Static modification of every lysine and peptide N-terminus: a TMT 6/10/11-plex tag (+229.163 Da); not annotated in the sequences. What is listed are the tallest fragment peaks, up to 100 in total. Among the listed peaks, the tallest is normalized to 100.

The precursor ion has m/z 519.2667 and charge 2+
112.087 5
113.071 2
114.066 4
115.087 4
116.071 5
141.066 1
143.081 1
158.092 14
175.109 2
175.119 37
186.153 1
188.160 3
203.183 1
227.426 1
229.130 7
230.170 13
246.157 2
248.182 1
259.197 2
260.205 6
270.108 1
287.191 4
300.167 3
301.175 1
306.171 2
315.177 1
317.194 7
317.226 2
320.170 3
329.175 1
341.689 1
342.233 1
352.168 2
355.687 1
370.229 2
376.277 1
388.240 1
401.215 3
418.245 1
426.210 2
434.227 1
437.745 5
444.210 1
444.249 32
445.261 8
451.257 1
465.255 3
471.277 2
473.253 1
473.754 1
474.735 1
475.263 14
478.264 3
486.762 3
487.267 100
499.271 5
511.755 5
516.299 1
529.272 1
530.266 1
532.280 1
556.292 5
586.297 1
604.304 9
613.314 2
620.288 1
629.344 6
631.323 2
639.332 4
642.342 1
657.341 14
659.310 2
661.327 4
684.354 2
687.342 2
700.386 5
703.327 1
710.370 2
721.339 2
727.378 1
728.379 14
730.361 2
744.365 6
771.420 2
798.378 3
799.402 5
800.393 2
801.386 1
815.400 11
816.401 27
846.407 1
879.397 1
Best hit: GM[Oxidation]EGTAAR
Certainty: very strong
Other possibilities: nothing close
Mods: oxidation on M2 | Intensity explained: 55% | Cleavages seen: 7 of 7 | Protein match: Chromosome-associated kinesin KIF4A (KIF4A, O95239) | Protein positions: 735-742 | Order not shown by the fragments: none
Peak assignments: R-17 immonium 112.087, y1-17 158.092, y1 175.119, y2-17 229.130, cleaved tag 230.170, y2 246.157, a1 259.197, b1 287.191, y3-17 300.167, y3 317.194, b2-64 370.229, y4-17 401.215, y4 418.245, b2 434.227, y5 475.263, precursor-64^2+ 487.267, b3-64 499.271, b4-64 556.292, y6-18 586.297, y6 604.304, b4 620.288, b5-64 657.341, y7-64 687.342, b5-18 703.327, b5 721.339, b6-64 728.379

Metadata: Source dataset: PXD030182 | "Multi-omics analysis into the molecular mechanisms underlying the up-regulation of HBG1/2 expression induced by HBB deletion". Material from Homo sapiens was analysed. The study asks how homozygous knockout of HBB in the human erythroid progenitor cell line HUDEP2 leads to up-regulation of HBG1/2 (fetal globin). Wild-type and HBB-knockout cells (three biological replicates each) were compared by ATAC-seq, RNA-seq, TMT-labelled proteomics and TiO2-enriched phosphoproteomics. Sample details: strain: HUDEP2; material: cells; mixed conditions: wild type and HBB knockout. For digestion, trypsin was used. Run on LTQ Orbitrap, fragmented with HCD.